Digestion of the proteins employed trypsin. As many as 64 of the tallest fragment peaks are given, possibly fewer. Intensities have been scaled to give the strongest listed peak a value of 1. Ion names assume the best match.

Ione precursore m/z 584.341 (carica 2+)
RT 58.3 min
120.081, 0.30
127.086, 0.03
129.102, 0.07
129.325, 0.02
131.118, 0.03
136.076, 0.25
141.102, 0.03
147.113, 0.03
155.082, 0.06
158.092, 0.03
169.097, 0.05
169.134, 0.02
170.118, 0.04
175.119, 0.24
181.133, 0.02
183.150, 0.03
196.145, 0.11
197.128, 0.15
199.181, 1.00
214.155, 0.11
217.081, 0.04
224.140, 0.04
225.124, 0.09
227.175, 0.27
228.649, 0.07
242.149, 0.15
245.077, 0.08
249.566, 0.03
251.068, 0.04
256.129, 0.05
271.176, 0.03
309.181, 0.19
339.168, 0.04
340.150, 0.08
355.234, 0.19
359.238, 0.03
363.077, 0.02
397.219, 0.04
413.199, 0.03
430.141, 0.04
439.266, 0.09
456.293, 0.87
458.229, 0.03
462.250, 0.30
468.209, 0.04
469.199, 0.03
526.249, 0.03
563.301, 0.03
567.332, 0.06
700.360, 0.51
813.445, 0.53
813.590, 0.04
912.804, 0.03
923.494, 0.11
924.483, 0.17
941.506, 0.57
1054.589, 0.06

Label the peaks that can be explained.
a2 = 199.18 | y4 = 456.29 | y8 = 941.51 | y7 = 813.45 | y6 = 700.36 | y8-H2O 2+ = 462.25 | b2 = 227.18 | y1 = 175.12 | b3 = 355.23 | y8-NH3 = 924.48 | internal IQ = 242.15 | y8-H2O = 923.49 | internal IQ-CO = 214.16 | y4-NH3 = 439.27 | internal DE = 245.08 | y9 = 1054.59 | internal PA = 169.10 | internal DE-CO = 217.08 | y1-NH3 = 158.09 | y2-NH3 = 271.18 | y3 = 359.24 | internal PA-CO = 141.10

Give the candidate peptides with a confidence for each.
IIQIDEPALR - high

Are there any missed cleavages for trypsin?
No, none.